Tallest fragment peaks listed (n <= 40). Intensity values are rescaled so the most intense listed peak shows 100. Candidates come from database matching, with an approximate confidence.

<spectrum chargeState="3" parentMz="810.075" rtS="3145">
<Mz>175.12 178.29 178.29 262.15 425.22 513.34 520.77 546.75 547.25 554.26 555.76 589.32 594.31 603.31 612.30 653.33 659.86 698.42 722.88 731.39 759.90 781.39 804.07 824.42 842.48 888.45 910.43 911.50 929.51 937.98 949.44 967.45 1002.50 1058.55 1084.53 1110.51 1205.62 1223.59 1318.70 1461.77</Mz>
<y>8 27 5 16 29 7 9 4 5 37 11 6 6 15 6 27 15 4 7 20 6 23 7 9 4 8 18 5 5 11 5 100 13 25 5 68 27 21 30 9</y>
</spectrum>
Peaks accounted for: none
Candidate: no confident match
Observed mass: 2427.203 Da

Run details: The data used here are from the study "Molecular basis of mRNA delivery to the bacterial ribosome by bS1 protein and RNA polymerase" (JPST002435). The material is from Escherichia coli. Enzyme used for proteolysis: trypsin. Instrument and fragmentation method: Orbitrap Fusion Lumos, HCD.